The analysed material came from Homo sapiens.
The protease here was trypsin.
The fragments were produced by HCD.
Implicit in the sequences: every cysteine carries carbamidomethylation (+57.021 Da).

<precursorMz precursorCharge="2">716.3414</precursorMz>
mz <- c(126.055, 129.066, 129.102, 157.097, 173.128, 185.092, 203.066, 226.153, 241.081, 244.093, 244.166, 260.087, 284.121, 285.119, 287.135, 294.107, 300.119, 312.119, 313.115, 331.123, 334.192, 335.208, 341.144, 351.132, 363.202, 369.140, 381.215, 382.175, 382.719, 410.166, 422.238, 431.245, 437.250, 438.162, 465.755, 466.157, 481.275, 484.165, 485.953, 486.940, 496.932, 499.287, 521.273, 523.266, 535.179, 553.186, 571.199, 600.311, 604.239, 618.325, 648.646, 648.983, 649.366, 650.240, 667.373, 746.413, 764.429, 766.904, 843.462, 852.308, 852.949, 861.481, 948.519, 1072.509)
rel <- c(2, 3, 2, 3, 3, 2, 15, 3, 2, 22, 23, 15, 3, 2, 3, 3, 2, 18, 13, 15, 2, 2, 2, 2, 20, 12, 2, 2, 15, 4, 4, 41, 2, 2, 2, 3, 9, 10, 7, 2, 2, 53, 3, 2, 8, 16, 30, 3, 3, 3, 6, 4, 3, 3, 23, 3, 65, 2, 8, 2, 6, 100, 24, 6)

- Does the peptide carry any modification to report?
  Modified: yes (cyclisation to pyroglutamate on the N-terminus).

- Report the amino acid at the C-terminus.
  K (lysine).

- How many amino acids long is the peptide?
  Number of residues: 15.

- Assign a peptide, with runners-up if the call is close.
  #1 [Gln->pyro-Glu]-QEAGDSPPPAPGTPK 99%

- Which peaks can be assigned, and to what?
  {"y2": 244.17, "y5": 499.29, "y7": 667.37, "y7++": 334.19, "y8": 764.43, "y8++": 382.72, "y9": 861.48, "y9++": 431.25, "y10": 948.52, "b2": 241.08, "b3": 312.12, "b4": 369.14, "b5": 484.17, "b6": 571.20, "y1-H2O": 129.10, "y2-H2O": 226.15, "y5-H2O": 481.28, "y7-H2O": 649.37, "y8-H2O": 746.41, "y9-H2O++": 422.24, "y10-H2O++": 465.76, "y11-H2O++": 523.27, "b3-H2O": 294.11, "b4-H2O": 351.13, "b5-H2O": 466.16, "b6-H2O": 553.19, "b7-H2O": 650.24, "a3": 284.12, "a4": 341.14, "internal AG": 129.07, "internal SP-CO": 157.10, "internal SP": 185.09, "internal DS": 203.07, "internal AGD": 244.09, "internal GDS": 260.09, "internal DSP": 300.12, "internal AGDS": 331.12, "internal PPPA": 363.20, "internal PPAPGT": 521.27}

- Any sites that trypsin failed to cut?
  Zero missed sites.

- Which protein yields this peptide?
  Transcription initiation factor TFIID subunit 6 (TAF6, P49848), residues 648 to 662.

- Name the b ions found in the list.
  b2, b3, b4, b5 and b6.